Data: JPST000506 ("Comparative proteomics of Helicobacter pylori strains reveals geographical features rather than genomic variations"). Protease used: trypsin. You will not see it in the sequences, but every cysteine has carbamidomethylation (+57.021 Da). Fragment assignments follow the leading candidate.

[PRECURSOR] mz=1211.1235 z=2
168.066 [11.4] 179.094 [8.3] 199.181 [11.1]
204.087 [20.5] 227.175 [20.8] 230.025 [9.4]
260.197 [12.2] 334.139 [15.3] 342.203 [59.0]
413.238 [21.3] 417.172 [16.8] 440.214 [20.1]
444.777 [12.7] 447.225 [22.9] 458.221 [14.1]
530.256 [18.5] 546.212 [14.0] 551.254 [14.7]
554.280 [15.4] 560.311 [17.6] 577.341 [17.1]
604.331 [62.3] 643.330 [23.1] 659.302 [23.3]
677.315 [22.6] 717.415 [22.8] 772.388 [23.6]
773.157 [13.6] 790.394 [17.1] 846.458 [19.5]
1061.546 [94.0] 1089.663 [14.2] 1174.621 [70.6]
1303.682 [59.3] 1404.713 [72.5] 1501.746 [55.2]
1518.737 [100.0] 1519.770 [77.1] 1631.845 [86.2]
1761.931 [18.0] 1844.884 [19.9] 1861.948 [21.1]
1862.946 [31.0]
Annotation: 260.197 y2, 604.331 y5, 717.415 y6, 846.458 y7, 1061.546 y9, 1174.621 y10, 1303.682 y11, 1404.713 y12, 1518.737 y13, 1631.845 y14, 1861.948 y16, 227.175 b2, 342.203 b3, 413.238 b4, 560.311 b5, 790.394 b7, 643.330 y11-18(2+), 1501.746 y13-17, 1844.884 y16-17, 772.388 b7-18, 199.181 a2, 334.139 internal DAF, 447.225 internal LDAF, 458.221 internal TELN, 1862.946 y16 13C
Top hit: ILDAFTELNTELNTELNTELK (near certain, 99%)
Modifications: none | Elemental formula: C106H173N25O39 | Calculated monoisotopic mass: 2420.2323 Da | Error: +0.1 ppm | Share of listed intensity explained: 74% | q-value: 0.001 | Observed mass: 2420.232 Da | Residues the ladder does not order: T6-E7, N13-T14, N17-E19, L20-K21